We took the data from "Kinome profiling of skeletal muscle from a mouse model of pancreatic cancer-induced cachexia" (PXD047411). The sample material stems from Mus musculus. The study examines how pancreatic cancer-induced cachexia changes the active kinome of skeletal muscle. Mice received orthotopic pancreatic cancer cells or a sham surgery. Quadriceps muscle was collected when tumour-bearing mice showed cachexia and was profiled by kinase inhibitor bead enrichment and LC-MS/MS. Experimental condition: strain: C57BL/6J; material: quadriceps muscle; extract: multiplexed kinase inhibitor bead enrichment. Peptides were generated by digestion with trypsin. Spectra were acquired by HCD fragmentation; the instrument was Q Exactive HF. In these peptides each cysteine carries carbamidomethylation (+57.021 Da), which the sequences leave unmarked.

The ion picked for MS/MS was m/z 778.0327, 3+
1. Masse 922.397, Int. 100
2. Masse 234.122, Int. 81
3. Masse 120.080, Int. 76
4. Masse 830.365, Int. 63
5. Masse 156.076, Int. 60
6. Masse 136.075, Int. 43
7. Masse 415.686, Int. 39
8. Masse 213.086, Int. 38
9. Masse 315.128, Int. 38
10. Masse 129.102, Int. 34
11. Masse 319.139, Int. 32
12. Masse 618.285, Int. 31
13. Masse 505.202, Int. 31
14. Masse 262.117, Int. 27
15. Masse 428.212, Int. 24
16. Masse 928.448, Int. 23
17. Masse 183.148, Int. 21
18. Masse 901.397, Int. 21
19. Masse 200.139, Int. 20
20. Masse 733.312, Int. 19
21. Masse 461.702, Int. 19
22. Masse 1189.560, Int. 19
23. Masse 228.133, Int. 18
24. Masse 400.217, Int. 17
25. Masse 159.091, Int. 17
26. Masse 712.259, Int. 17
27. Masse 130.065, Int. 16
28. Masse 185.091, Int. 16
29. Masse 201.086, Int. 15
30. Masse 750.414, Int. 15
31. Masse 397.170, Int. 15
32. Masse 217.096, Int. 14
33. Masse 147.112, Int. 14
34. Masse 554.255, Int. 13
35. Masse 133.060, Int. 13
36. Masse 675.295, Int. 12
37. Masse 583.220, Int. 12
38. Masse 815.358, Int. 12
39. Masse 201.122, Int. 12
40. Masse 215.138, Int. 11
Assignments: 120.080 imm. F | 136.075 imm. Y | 156.076 y1 | 185.091 internal PD-28 | 200.139 internal NL-28 | 201.086 internal EA | 201.122 internal SL | 213.086 internal PD | 228.133 internal NL | 234.122 a2 | 262.117 b2 | 319.139 y2 | 415.686 y7^2+ | 428.212 internal NLEA | 505.202 y4 | 618.285 y5 | 675.295 internal PDIGEY | 733.312 y6 | 815.358 b7 | 830.365 y7 | 901.397 y8 | 928.448 b8 | 1189.560 b10
Proposed peptides: {"NFDTSLHIFNLEAPDIGEYH": "99%"}
Modified residues: none | Theoretical neutral mass: 2331.0808 Da | Protein's organism: Mus musculus | Termini: one end was not made by the enzyme